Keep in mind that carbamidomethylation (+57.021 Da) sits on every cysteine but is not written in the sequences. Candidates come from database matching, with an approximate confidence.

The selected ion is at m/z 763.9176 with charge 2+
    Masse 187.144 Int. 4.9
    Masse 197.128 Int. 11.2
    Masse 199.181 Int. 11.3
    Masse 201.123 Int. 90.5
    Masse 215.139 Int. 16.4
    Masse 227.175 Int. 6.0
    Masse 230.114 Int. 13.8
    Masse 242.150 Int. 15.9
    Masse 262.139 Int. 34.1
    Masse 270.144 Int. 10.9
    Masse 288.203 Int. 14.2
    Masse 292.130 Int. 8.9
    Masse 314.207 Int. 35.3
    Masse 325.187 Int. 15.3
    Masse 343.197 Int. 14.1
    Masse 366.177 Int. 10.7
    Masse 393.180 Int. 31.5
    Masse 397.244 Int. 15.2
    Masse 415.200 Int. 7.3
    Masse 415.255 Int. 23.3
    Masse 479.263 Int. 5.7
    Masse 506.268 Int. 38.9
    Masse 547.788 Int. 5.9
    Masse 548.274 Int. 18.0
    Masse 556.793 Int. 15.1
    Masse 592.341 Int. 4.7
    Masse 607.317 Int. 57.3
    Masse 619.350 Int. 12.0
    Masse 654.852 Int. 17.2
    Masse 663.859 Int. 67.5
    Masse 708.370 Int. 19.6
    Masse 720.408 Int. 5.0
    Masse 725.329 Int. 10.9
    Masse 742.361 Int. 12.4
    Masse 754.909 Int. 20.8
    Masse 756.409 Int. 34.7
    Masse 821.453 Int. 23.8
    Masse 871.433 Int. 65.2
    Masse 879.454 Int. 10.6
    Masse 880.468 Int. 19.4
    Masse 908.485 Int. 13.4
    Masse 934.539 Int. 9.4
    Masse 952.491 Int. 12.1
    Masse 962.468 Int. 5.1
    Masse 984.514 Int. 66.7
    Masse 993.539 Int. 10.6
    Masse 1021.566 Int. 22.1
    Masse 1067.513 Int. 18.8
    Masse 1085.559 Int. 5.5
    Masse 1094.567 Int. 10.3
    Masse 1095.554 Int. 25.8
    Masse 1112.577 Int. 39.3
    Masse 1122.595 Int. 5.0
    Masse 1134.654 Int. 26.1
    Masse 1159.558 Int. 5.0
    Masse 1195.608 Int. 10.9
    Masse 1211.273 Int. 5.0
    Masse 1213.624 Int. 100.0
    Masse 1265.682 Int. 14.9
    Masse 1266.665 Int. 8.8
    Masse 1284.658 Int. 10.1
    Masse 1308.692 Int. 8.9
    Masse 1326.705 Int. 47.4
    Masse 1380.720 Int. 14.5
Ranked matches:
#1 SILTQIDHILMDK (confidence 0.99)
PTMs: none; Formula: C67H115N17O21S; Monoisotopic mass: 1525.8174 Da; Share of listed intensity explained: 82%; Cleavages seen: 12 of 12; Taxon: Homo sapiens; Observed mass: 1525.821 Da
Matched peaks:
- 262.139: y2
- 393.180: y3
- 506.268: y4
- 619.350: y5
- 756.409: y6
- 871.433: y7
- 984.514: y8
- 1112.577: y9
- 556.793: y9++
- 1213.624: y10
- 607.317: y10++
- 1326.705: y11
- 663.859: y11++
- 720.408: y12++
- 201.123: b2
- 314.207: b3
- 415.255: b4
- 908.485: b8
- 1021.566: b9
- 1134.654: b10
- 1265.682: b11
- 1380.720: b12
- 1094.567: y9-H2O
- 1095.554: y9-NH3
- 547.788: y9-H2O++
- 548.274: y9-NH3++
- 1195.608: y10-H2O
- 1308.692: y11-H2O
- 654.852: y11-H2O++
- 397.244: b4-H2O
- 754.909: precursor-H2O++
- 187.144: internal LT-CO
- 197.128: internal LT-H2O
- 199.181: internal IL-CO
- 215.139: internal LT
- 227.175: internal IL
- 230.114: internal TQ
- 242.150: internal QI
- 325.187: internal LTQ-H2O
- 343.197: internal LTQ
- 366.177: internal IDH
- 479.263: internal IDHI

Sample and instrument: Sample organism: Homo sapiens. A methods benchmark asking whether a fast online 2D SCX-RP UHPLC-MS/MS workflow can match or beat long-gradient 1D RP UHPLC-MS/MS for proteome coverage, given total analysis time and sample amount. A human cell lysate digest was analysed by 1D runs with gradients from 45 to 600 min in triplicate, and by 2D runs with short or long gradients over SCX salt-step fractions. Experimental condition: run type: fraction series; material: cell lysate tryptic digest; method: 2D SCX-RP UHPLC-MS/MS, long gradients; fraction: SCX 50 mM salt step. Digestion was done with trypsin. The method of fragmentation was HCD.